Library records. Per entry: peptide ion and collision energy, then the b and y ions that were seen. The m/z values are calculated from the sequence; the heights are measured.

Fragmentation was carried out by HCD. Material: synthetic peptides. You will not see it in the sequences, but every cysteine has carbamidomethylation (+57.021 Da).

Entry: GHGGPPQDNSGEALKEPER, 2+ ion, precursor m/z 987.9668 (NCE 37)
(401.214 100%) [y3] (195.088 80%) [b2] (833.905 74%) [y15(2+)] (175.119 37%) [y1]
(252.109 36%) [b3] (1229.612 32%) [y11] (530.257 31%) [y4] (309.131 27%) [b4]
(1569.750 27%) [y14] (1115.569 24%) [y10] (842.473 23%) [y7] (1344.639 23%) [y12]
(658.352 20%) [y5] (406.183 18%) [b5] (771.436 16%) [y6] (1666.803 16%) [y15]
(631.295 15%) [b7] (785.379 13%) [y14(2+)] (1028.537 13%) [y9]

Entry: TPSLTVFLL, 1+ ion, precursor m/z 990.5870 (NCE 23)
(859.492 100%) [b8] (746.408 66%) [b7] (599.340 36%) [b6] (500.271 15%) [b5]
(399.224 7%) [b4]

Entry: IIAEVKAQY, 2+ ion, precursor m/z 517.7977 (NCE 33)
(808.420 100%) [y7] (227.175 55%) [b2] (509.272 41%) [y4] (608.340 31%) [y5]
(737.383 20%) [y6] (182.081 13%) [y1] (921.504 12%) [y8] (427.255 9%) [b4]
(298.213 8%) [b3] (310.140 7%) [y2] (381.177 4%) [y3] (725.456 3%) [b7]
(853.514 2%) [b8] (526.324 1%) [b5]

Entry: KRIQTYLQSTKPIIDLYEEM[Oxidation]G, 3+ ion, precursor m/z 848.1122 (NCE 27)
(1031.600 100%) [b8] (950.057 88%) [b16(2+)] (223.075 85%) [y2] (1096.110 79%) [b18(2+)]
(1160.631 72%) [b19(2+)] (893.515 46%) [b15(2+)] (836.001 34%) [b14(2+)] (352.117 33%) [y3]
(674.391 32%) [b11(2+)] (779.459 16%) [b13(2+)] (903.541 11%) [b7] (481.160 10%) [y4]
(644.223 10%) [y5] (516.303 9%) [b8(2+)] (790.457 9%) [b6] (1219.679 7%) [b10]
(610.343 5%) [b10(2+)] (1118.632 5%) [b9] (1347.774 5%) [b11] (452.274 4%) [b7(2+)]
(559.819 4%) [b9(2+)] (722.917 4%) [b12(2+)] (757.307 4%) [y6] (1195.555 4%) [y10]
(398.287 2%) [b3] (526.346 2%) [b4] (395.732 1%) [b6(2+)] (627.394 1%) [b5]

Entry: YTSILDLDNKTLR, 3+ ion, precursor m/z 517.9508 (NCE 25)
(644.367 100%) [y11(2+)] (694.891 31%) [y12(2+)] (544.309 24%) [y9(2+)] (265.118 17%) [b2]
(600.851 10%) [y10(2+)] (487.767 7%) [y8(2+)] (430.253 6%) [y7(2+)] (974.527 4%) [y8]
(316.198 3%) [y5(2+)] (746.416 3%) [y6] (1087.611 3%) [y9] (389.251 2%) [y3]
(631.389 2%) [y5] (859.500 2%) [y7]

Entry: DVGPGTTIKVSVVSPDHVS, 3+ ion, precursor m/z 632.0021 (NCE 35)
(641.289 100%) [y6] (215.103 95%) [b2] (554.257 95%) [y5] (840.452 65%) [y17(2+)]
(740.357 50%) [y7] (342.177 45%) [y3] (272.124 30%) [b3] (106.050 25%) [y1]
(763.415 25%) [y15(2+)] (926.458 25%) [y9] (277.632 20%) [y5(2+)] (321.148 15%) [y6(2+)]
(811.941 15%) [y16(2+)] (839.426 15%) [y8] (1025.526 15%) [y10] (205.118 10%) [y2]
(457.204 10%) [y4] (528.290 10%) [b11(2+)] (577.824 10%) [b12(2+)] (1153.621 10%) [y11]
(684.380 5%) [y13(2+)] (1154.642 5%) [b12]